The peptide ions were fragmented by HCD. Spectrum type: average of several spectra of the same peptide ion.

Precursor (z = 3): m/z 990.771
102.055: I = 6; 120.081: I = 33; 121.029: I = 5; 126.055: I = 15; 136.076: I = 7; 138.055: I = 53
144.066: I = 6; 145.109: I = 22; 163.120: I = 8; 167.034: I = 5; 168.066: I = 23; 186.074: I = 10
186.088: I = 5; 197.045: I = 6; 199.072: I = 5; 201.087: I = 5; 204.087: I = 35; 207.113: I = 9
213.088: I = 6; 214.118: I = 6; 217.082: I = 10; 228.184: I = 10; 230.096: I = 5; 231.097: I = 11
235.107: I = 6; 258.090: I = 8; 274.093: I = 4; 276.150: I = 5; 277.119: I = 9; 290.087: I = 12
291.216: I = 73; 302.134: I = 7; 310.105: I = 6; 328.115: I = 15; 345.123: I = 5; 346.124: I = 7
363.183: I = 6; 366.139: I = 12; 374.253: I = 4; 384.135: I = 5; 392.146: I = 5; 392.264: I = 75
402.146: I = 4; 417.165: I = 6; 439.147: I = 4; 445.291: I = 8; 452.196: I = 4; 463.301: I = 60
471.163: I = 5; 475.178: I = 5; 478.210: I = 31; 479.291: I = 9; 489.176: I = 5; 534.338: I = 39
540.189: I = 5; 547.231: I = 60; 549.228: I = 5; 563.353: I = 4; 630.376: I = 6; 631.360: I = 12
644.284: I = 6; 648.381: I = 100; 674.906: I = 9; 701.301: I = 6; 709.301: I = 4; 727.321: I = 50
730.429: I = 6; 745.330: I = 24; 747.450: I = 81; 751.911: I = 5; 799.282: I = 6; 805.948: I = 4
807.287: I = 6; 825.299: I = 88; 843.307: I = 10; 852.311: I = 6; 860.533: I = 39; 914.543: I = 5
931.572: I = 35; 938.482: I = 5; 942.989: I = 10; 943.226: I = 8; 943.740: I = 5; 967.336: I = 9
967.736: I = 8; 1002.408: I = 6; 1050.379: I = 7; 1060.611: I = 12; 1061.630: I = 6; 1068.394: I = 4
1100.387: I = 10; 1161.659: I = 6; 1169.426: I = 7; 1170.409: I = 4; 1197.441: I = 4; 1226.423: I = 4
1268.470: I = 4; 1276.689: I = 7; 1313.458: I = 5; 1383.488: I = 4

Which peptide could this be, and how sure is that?
(itraq4)-MSDS(ph)PTPC(cam)SGSSFEDTEALVNAATK(itraq4)
Confidence: 0.98

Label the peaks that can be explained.
291.216 → y1+
392.264 → y2+
463.301 → y3+
534.338 → y4+
648.381 → y5+
747.450 → y6+
860.533 → y7+
931.572 → y8+
1060.611 → y9+
1161.659 → y10+
1276.689 → y11+
276.150 → b1+
363.183 → b2+
478.210 → b3+
843.307 → b6+
1100.387 → b8+
374.253 → y2-H2O+
445.291 → y3-H2O+
630.376 → y5-H2O+
631.360 → y5-NH3+
730.429 → y6-NH3+
914.543 → y8-NH3+
547.231 → b4-H3PO4+
644.284 → b5-H3PO4+
745.330 → b6-H3PO4+
825.299 → b6-H2O+
1002.408 → b8-H3PO4+
1313.458 → b11-H2O+
186.088 → internal NA
199.072 → internal DT-H2O
201.087 → internal EA
207.113 → internal SF-CO
213.088 → internal TE-H2O
214.118 → internal VN
217.082 → internal DT
230.096 → internal PC(cam)-CO
231.097 → internal TE
235.107 → internal SF
258.090 → internal PC(cam)
277.119 → internal FE
302.134 → internal TEA
328.115 → internal EDT-H2O
345.123 → internal PC(cam)S
346.124 → internal EDT
392.146 → internal FED
402.146 → internal PC(cam)SG
417.165 → internal DTEA
489.176 → internal PC(cam)SGS
102.055 → imm E
120.081 → imm F
145.109 → cleaved tag
1061.630 → y9+ M+1

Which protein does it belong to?
Transforming acidic coiled-coil-containing protein 2 (Tacc2, Q9JJG0), residues 768 to 792.